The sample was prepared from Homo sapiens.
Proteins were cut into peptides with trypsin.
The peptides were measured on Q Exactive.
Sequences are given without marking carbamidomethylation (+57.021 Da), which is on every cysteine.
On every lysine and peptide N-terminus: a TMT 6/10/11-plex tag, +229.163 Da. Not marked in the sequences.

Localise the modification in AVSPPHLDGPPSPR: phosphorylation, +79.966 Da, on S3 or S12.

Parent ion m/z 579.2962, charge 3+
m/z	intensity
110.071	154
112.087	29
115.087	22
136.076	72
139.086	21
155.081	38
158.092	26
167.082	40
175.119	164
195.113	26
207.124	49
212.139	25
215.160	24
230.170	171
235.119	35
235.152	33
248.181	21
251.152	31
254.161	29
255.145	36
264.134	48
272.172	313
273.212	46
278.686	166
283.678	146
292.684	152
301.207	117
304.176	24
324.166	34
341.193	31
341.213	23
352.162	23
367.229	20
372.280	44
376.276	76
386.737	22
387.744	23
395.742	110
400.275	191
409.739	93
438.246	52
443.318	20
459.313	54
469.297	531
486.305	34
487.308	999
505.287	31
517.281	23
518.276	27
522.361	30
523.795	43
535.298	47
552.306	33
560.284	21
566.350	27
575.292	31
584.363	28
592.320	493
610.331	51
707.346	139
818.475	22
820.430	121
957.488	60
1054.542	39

With the modification on S12 there is a fit to b6++ at 409.739, b3 at 487.308 and b8++ at 523.795; with it on S3 there is not. The modification is assigned to S12: AVSPPHLDGPPS[Phospho]PR.

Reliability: very strong, 99%
Ion assignments: 110.07 [imm H], 112.09 [imm R-NH3], 155.08 [internal GP], 158.09 [y1-NH3], 175.12 [y1], 195.11 [internal PP], 207.12 [internal PH-CO], 230.17 [whole tag], 235.12 [internal PH], 251.15 [internal HL], 254.16 [y2-H2O], 255.15 [y2-NH3], 272.17 [y2], 273.21 [a1], 301.21 [b1], 341.19 [y3-H3PO4], 372.28 [a2], 400.28 [b2], 409.74 [b6++], 438.25 [y4-H3PO4], 459.31 [a3], 469.30 [b3-H2O], 487.31 [b3], 523.80 [b8++], 535.30 [y5-H3PO4], 552.31 [b9++], 560.28 [internal PPHLD], 566.35 [b4-H2O], 584.36 [b4], 592.32 [y6-H3PO4], 707.35 [y7-H3PO4], 818.48 [b6], 820.43 [y8-H3PO4], 957.49 [y9-H3PO4], 1054.54 [y10-H3PO4]